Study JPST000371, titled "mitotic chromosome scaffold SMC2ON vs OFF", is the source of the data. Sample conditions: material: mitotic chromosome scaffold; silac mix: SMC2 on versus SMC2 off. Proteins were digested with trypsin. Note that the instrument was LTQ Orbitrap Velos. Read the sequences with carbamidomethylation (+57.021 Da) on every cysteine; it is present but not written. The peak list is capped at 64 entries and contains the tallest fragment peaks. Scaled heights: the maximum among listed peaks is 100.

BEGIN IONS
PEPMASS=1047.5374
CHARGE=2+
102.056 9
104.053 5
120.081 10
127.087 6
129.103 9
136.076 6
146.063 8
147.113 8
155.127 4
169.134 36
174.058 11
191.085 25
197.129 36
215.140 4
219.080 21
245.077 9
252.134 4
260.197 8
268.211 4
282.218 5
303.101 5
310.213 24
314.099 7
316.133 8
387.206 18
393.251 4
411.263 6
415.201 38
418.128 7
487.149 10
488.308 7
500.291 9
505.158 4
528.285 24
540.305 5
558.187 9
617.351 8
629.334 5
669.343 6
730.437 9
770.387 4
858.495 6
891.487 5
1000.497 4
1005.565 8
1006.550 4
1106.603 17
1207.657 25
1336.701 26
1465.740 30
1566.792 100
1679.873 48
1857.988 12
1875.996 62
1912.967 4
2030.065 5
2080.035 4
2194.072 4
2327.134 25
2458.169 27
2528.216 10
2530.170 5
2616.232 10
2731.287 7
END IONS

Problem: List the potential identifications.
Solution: M(ox)APVITEETTFQLEDIIK
Posterior probability: 99%
Also possible: none close

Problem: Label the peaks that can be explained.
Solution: 102.056 (imm(E)), 104.053 (imm(M)), 120.081 (imm(F)), 129.103 (y1-H2O), 147.113 (y1), 169.134 (int. PV-CO), 191.085 (a2), 197.129 (int. PV), 215.140 (int. IT), 219.080 (b2), 245.077 (int. ED), 252.134 (b3-CH4SO), 260.197 (y2), 310.213 (int. PVI), 316.133 (b3), 387.206 (a4), 411.263 (int. PVIT), 415.201 (b4), 488.308 (y4), 500.291 (a5), 528.285 (b5), 540.305 (int. PVITE), 617.351 (y5), 629.334 (b6), 669.343 (int. PVITEE), 730.437 (y6), 858.495 (y7), 1005.565 (y8), 1106.603 (y9), 1207.657 (y10), 1336.701 (y11), 1465.740 (y12), 1566.792 (y13), 1679.873 (y14), 1857.988 (y16-H2O), 1875.996 (y16)

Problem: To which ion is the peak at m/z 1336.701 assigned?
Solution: The annotation at m/z 1336.701 is y11, which stands for the last 11 residues (ETTFQLEDIIK), charge 1+.

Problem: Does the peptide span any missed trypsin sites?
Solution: Count: 0.